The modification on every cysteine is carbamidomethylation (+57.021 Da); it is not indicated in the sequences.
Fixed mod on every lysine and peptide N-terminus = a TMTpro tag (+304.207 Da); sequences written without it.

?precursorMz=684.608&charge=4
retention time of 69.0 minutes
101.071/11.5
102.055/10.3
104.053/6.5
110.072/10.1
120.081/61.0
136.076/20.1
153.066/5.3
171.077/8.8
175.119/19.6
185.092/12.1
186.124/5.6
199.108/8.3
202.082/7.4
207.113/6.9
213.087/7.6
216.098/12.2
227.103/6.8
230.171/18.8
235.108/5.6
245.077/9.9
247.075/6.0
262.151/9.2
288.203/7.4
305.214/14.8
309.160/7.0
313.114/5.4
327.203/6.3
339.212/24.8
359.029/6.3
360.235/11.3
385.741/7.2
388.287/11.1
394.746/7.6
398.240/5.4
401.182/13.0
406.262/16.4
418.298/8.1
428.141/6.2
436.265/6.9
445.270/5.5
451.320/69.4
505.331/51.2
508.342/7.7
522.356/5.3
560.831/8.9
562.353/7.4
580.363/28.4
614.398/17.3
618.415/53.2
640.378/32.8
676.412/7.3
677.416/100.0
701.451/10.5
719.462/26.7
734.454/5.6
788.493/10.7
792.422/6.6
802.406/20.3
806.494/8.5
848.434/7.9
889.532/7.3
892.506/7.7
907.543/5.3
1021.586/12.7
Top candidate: TVLTSTNVMDENSFSQPEK, very high
Mods: only the fixed ones; Monoisotopic mass: 2734.3981 Da; Share of listed intensity explained: 62%; Cleavages seen: 11 of 18; Observed mass: 2734.403 Da
Assigned peaks:
451.320,y(1)
580.363,y(2)
677.416,y(3)
339.212,y(3)(2+)
892.506,y(5)
406.262,b(1)
505.331,b(2)
618.415,b(3)
719.462,b(4)
806.494,b(5)
907.543,b(6)
1021.586,b(7)
562.353,y(2)-18
701.451,b(4)-18
889.532,b(6)-18
199.108,PE-28 internal
202.082,NS internal
207.113,SF-28 internal
216.098,TN internal
227.103,PE internal
235.108,SF internal
245.077,DE internal
247.075,MD internal
101.071,imm. Q
102.055,imm. E
104.053,imm. M
120.081,imm. F
305.214,whole tag

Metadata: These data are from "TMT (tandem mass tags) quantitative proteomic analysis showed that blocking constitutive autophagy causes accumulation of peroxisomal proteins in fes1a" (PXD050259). Sample source (organism): Arabidopsis thaliana. Sample details: material: seedlings; medium: MS solid medium. Enzyme: trypsin. Fragmentation was carried out by HCD, with Q Exactive HF as the instrument.